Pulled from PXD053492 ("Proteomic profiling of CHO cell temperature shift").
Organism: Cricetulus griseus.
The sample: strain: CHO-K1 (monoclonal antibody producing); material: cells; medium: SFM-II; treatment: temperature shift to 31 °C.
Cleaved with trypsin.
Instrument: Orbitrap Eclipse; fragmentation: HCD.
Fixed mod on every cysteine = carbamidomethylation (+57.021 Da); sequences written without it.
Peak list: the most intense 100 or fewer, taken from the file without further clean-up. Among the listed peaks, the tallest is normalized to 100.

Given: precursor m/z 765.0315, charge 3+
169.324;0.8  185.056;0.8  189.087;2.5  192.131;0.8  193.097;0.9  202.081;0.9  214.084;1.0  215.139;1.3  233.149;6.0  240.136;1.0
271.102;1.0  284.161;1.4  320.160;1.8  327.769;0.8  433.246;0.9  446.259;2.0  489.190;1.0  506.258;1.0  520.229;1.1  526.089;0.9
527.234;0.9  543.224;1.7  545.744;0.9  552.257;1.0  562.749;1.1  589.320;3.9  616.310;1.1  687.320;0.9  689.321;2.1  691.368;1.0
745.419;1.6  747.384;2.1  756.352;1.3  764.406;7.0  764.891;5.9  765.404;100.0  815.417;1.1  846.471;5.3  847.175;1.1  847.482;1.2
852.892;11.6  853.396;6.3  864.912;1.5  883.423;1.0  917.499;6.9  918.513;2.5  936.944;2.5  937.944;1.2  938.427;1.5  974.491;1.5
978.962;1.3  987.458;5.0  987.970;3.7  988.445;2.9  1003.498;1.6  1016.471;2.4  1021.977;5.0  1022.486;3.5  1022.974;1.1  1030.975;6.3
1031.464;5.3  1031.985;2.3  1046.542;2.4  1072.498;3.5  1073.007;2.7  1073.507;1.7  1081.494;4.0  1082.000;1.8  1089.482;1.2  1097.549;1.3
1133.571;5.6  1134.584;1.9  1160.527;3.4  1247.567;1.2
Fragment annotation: int. TS (189.09), int. SGG (202.08), b3-H2O+ (214.08), y2-H2O+ (215.14), y2+ (233.15), b4-H2O+ (271.10), b8-H2O+ (543.22), y6+ (589.32), b9+ (689.32), y7+ (745.42), y8+ (846.47), b19++ (852.89), b19++ isotope (853.40), y9+ (917.50), b21++ (936.94), y20++ (974.49), b22-NH3++ (978.96), b22++ (987.46), b12+ (988.45), b23-H2O++ (1021.98), b23-H2O++ isotope (1022.49), b23++ (1030.98), y10+ (1046.54), b24-H2O++ (1072.50), b24-H2O++ isotope (1073.01), b24-H2O++ 2nd isotope (1073.51), b24++ (1081.49), b24++ isotope (1082.00), b13+ (1089.48), y11+ (1133.57), y11+ isotope (1134.58), b14+ (1160.53), b15+ (1247.57)
Plausible peptides:
#1 GSSGGSGAKPSDTASEATRPATSTL (prob. 99%)
Modifications: none
Elemental formula: C91H153N29O40
Theoretical neutral mass: 2292.0830 Da
Precursor mass error: -4.5 ppm
Explained intensity: 40%
Observed mass: 2292.073 Da
Cleavage: one end was not made by the enzyme
Order not shown by the fragments: G1-G5, S6-K9, P10-D12, P20-A21